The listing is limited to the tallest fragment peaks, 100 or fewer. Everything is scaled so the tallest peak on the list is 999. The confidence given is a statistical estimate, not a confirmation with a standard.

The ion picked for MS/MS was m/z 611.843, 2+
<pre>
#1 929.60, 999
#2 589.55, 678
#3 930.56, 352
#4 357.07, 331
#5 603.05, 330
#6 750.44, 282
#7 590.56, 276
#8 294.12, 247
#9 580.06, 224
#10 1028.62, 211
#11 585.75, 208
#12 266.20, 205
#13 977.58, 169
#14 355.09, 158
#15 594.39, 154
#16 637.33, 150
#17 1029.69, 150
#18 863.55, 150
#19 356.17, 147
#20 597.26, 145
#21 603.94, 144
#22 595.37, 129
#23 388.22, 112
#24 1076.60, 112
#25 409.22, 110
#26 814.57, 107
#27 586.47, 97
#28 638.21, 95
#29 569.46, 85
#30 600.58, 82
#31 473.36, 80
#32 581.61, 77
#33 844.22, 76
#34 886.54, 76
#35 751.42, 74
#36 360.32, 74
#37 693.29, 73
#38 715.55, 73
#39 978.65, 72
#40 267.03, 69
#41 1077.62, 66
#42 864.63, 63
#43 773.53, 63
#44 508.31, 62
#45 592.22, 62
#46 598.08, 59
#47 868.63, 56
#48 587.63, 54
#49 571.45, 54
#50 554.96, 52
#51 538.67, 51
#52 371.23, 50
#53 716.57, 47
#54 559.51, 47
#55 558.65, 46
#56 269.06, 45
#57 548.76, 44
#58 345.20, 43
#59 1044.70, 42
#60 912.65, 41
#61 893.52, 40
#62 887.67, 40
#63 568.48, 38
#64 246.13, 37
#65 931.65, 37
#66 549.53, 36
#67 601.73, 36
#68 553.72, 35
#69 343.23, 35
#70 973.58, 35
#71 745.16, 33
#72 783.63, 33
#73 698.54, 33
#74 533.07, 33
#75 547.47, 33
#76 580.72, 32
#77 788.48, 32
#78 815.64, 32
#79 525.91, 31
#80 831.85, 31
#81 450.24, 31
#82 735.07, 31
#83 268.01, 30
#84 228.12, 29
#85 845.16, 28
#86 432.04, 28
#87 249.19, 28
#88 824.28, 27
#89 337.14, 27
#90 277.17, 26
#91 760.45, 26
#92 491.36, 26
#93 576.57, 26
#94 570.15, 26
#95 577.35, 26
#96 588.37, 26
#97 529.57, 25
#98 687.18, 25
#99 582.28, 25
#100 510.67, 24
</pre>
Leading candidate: (+57.02)-HVDVEIINVK
Probability: 40%
Other possibilities: (+57.02)-HVDVEILNVK (prob. 40%); H(+57.02)VDVEIINVK (prob. 10%)
Explained peaks (first sequence):
929.60 y8
930.56 y8 isotope
603.05 prec-H2O 2+
750.44 b6
294.12 b2
1028.62 y9
266.20 a2
977.58 b8
637.33 b5
1029.69 y9 isotope
863.55 b7
1076.60 b9
409.22 b3
814.57 y7
586.47 y5
569.46 y5-NH3
473.36 y4
751.42 b6 isotope
360.32 y3
715.55 y6
978.65 b8 isotope
1077.62 b9 isotope
864.63 b7 isotope
508.31 b4
246.13 y2
343.23 y3-NH3
815.64 y7 isotope

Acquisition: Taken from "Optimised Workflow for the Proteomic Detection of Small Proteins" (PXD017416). The sample material stems from Bacillus subtilis subsp. subtilis str. 168. Recorded for this sample: strain: 168 trp+; material: cells; extract: Lys-C digest; method: LTQ Orbitrap Elite, CID. Fragmentation was done with CID. MS2 resolution: low (0.5 m/z tolerance).